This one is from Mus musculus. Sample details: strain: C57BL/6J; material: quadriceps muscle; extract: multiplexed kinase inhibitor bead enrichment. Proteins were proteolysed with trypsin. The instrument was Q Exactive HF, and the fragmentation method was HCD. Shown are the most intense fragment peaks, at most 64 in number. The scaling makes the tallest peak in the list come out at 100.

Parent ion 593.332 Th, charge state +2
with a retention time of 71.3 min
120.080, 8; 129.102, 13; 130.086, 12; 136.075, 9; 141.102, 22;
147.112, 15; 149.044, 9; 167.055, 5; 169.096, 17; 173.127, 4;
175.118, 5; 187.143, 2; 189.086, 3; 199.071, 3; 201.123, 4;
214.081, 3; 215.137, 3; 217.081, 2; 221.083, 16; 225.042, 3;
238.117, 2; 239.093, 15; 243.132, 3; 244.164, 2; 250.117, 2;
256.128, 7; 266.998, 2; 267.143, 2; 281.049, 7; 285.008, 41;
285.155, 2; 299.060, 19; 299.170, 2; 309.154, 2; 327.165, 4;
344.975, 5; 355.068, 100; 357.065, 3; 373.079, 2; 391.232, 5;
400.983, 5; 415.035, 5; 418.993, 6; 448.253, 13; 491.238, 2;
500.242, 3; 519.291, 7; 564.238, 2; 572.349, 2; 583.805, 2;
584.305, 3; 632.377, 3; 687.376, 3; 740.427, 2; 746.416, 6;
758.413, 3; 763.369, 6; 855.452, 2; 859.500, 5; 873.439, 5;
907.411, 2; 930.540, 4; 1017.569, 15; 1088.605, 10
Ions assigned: 120.080 immonium F; 129.102 y1-H2O; 130.086 y1-NH3; 141.102 a2; 147.112 y1; 169.096 b2; 238.117 b3-H2O; 256.128 b3; 299.170 a4; 309.154 b4-H2O; 327.165 b4; 391.232 y3; 448.253 y4; 519.291 y5; 632.377 y6; 746.416 y7; 859.500 y8; 930.540 y9; 1017.569 y10; 1088.605 y11
Match: PASALNLAGPFK (confidence 99%)
Molecular formula: C55H88N14O15 | Explained intensity: 34% | Cleavages seen: 10 of 11 | Observed mass: 1184.649 Da | Residues whose order the peaks leave open: P10-F11